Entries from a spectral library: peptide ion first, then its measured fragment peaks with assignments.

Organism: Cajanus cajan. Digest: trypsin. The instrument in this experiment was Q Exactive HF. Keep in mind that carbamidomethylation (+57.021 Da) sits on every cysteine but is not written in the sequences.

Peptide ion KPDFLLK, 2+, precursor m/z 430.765
130.065 2
130.086 38 y_1-NH3
147.113 31 y_1
165.139 2
171.149 8
173.129 22
175.119 6
183.149 6
185.092 9 PD-CO internal
199.144 4
208.144 2 b_2-H2O
208.953 5
209.128 4 b_2-NH3
210.950 2
213.087 45 PD internal
222.889 11
222.903 5
225.171 2
226.155 6 b_2
233.165 5 FL-CO internal
235.108 5 DF-CO internal
242.186 4 y_2-H2O
260.197 26 y_2
261.159 14 FL internal
262.158 2
263.102 11 DF internal
270.108 5
288.119 5
314.149 2
323.171 7 b_3-H2O
324.154 2 b_3-NH3
332.160 4
339.239 2
341.182 4 b_3
360.155 100 PDF internal
366.717 9 y_6^2
373.280 13 y_3
376.186 11 DFL internal
401.202 2
422.252 2 precursor-NH3^2
427.234 4
436.256 4
443.227 2
445.245 35
461.274 2
471.223 9 b_4-NH3
473.239 50 PDFL internal
488.249 11 b_4
520.349 23 y_4
545.363 2
556.313 8
558.328 17
573.341 6 a_5
583.323 4 b_5-H2O
584.310 7 b_5-NH3
586.323 12 PDFLL internal
601.334 26 b_5
635.376 13 y_5
660.392 9
669.397 2
675.388 2
686.422 4 a_6
714.419 8 b_6
732.429 63 y_6
Confidence in the match: confident

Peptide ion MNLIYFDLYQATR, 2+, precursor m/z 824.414
136.076 10 imm Y
159.092 1
175.119 7 y_1
183.149 4
198.087 1
199.180 3 LI-CO internal
200.139 4 NL-CO internal
201.069 7
211.144 2
215.139 1
218.096 4 a_2
227.176 2 LI internal
228.134 4 NL internal
229.064 8 b_2-NH3
245.130 1
246.091 87 b_2
249.160 2 IY-CO internal
260.123 1
276.166 2 y_2
277.155 1 IY internal
283.144 2
292.129 2 YQ internal
296.197 1
314.153 4
324.227 1
331.180 3 a_3
341.163 1 b_3-H2O
341.218 5 NLI internal
342.184 2
347.203 7 y_3
359.175 48 b_3
368.034 1
376.188 1 FDL internal
409.153 1
426.165 5 YFD internal
427.237 6
444.263 3
458.235 2 y_4-NH3
475.261 5 y_4
519.253 2
539.251 2 IYFD internal
542.248 1
590.293 1
638.326 10 y_5
751.338 2
751.410 35 y_6
780.759 1
849.414 1 y_7-NH3
859.398 1
860.406 1
866.438 23 y_7
903.484 1
1013.504 42 y_8
1159.543 1 y_9-NH3
1176.568 100 y_9
1289.654 32 y_10
1402.734 9 y_11
1516.782 1 y_12
Confidence in the match: confident

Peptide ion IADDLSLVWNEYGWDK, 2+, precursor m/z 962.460
136.076 8 imm Y
147.113 8 y_1
157.133 35 a_2
159.092 33 imm W
173.129 10 LS-CO internal
175.119 6
185.129 23 b_2
187.072 6 AD internal
201.123 19 LS internal
225.197 8
229.119 7 DL internal
244.093 7 NE internal
251.177 6
262.139 41 y_2
296.196 22
298.138 8 DLS-H2O internal
302.098 44 ADD internal
316.150 9 DLS internal
344.144 7 DDL internal
369.176 12
387.186 25 a_4
398.059 7
411.222 6
413.166 8
415.182 45 b_4
448.219 22 y_3
483.243 7
484.204 32
502.214 8
505.240 65 y_4
522.196 8 YGWD internal
569.303 8
597.287 25 b_6-H2O
615.296 7 b_6
668.303 54 y_5
777.943 10
797.346 21 y_6
894.362 8 y_7-NH3
911.393 44 y_7
1080.446 7 y_8-NH3
1097.469 100 y_8
1196.536 49 y_9
1309.612 24 y_10
1396.653 43 y_11
Confidence in the match: confident

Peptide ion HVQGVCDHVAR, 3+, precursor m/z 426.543
133.043 21 imm C(cam)
138.066 3
143.082 3
158.092 10 y_1-NH3
161.092 10
164.118 38
168.077 10
175.119 47 y_1
186.088 13 QG internal
189.088 3
192.113 8
203.066 3
209.140 100 a_2
211.107 3
222.115 11
222.128 31
228.135 4 VQ internal
229.129 4 y_2-NH3
230.150 5
237.135 47 b_2
240.134 8
241.646 23 y_4^2
246.156 34 y_2
253.093 5 DH internal
268.129 9
276.064 5 CD internal
285.156 14 VQG internal
288.202 4
299.159 4 y_5^2
330.155 3
345.225 46 y_3
347.183 18 b_3-H2O
352.161 4 DHV internal
370.168 5 y_6-H2O^2
370.661 4 y_6-NH3^2
379.174 17 y_6^2
413.124 12 CDH internal
416.261 4
422.216 18 b_4
437.244 4
482.284 73 y_4
487.301 18
487.770 4
493.288 9 a_5
503.731 5
512.243 12 y_9-H2O^2
512.735 25 y_9-NH3^2
521.283 9 b_5
542.204 3
597.311 38 y_5
616.343 25
652.252 4
679.260 3
680.246 10
727.373 8
740.313 4 y_6-NH3
745.385 54
757.341 54 y_6
768.347 3 a_7
796.342 8 b_7
856.412 9 y_7
873.478 9
913.430 37 y_8
1024.465 3 y_9-NH3
Confidence in the match: confident